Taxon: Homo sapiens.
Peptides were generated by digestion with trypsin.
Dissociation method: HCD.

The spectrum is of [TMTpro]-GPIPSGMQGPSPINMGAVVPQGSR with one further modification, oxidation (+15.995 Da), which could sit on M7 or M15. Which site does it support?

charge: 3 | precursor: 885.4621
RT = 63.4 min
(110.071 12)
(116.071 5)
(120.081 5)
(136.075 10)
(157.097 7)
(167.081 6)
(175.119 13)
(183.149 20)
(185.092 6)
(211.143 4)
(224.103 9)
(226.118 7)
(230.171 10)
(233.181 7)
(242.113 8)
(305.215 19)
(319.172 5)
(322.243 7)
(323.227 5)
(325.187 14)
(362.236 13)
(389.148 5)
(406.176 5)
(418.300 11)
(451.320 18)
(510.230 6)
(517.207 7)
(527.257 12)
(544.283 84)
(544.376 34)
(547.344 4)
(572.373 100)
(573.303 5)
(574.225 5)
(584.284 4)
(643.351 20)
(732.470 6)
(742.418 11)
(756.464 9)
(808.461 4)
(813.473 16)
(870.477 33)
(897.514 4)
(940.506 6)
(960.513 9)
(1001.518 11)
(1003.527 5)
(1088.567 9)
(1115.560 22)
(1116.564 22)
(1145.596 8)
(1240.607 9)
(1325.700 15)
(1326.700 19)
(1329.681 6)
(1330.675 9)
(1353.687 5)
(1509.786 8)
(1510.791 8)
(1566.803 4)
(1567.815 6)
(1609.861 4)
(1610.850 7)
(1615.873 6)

[TMTpro]-GPIPSGM[Oxidation]QGPSPINMGAVVPQGSR, with M7 as the site. There is a fit between y10 at 1001.518, y11 at 1115.560 and y13 at 1325.700 and M7, and none between y10 at 1001.518, y11 at 1115.560 and y13 at 1325.700 and M15.

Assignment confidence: near certain, 99%
Fragment assignments: 157.097 (int PS-CO), 167.081 (int PS-H2O), 175.119 (y1), 183.149 (int PI-CO), 185.092 (int PS), 211.143 (int PI), 224.103 (int PSG-H2O), 226.118 (int PQ), 242.113 (int PSG), 305.215 (intact tag), 319.172 (y3), 325.187 (int PIN), 362.236 (b1), 389.148 (int PSGM[Oxidation]), 517.207 (int PSGM[Oxidation]Q), 527.257 (y5-NH3), 544.283 (y5), 544.376 (a3), 572.373 (b3), 574.225 (int PSGM[Oxidation]QG), 584.284 (int PINMGA), 643.351 (y6), 742.418 (y7), 756.464 (b5), 813.473 (b6), 870.477 (y9), 960.513 (b7), 1001.518 (y10), 1088.567 (b8), 1115.560 (y11), 1116.564 (y11 iso1), 1145.596 (b9), 1325.700 (y13), 1326.700 (y13 iso1), 1329.681 (b11), 1330.675 (b11 iso1), 1509.786 (y15), 1510.791 (y15 iso1), 1566.803 (y16), 1567.815 (y16 iso1)